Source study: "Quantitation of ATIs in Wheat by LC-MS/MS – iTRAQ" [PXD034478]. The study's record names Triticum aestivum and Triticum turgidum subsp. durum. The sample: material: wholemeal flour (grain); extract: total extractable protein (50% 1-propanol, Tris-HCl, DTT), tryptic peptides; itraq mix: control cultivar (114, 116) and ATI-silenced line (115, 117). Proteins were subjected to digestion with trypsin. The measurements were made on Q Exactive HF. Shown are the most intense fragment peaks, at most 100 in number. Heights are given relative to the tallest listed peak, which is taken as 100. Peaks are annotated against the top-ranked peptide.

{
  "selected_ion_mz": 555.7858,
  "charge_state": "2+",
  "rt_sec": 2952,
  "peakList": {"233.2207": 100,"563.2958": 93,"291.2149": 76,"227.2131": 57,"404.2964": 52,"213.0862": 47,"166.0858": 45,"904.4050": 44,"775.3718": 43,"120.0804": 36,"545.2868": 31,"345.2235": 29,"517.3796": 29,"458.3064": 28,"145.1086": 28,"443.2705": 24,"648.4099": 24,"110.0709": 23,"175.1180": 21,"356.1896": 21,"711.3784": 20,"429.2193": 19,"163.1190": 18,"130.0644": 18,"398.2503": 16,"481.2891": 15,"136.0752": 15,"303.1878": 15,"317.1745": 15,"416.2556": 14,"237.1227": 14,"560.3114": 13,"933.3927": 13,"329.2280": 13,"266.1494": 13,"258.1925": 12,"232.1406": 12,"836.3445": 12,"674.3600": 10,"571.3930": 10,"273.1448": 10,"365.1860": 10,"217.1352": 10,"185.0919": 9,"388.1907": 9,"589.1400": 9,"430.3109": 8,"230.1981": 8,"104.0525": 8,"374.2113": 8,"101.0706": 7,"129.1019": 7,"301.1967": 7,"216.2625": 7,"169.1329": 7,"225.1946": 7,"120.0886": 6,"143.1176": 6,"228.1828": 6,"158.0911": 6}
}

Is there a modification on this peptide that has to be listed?
Yes (an iTRAQ 4-plex tag on the N-terminus and oxidation on M4).

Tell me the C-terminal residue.
That is phenylalanine (F).

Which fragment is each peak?
166.09	y1
237.12	y2
258.19	b1
329.23	b2
563.30	b4
775.37	b6
398.25	b3-H2O
545.29	b4-H2O
711.38	b6-CH4SO
230.20	a1
104.05	Imm-M
120.08	Imm-F
145.11	cleaved tag

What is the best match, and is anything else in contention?
- [iTRAQ4plex]-LASM[Oxidation]PDVAF [0.99]

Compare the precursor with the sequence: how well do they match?
Referenced to the computed m/z of 555.7847, the error is +1.9 ppm.

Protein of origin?
Aspartic proteinase oryzasin-1 (TRITD_6Av1G214650, A0A9R0Y8Y2, Triticum turgidum), residues 431 to 439; number of other genes with the same peptide: 6.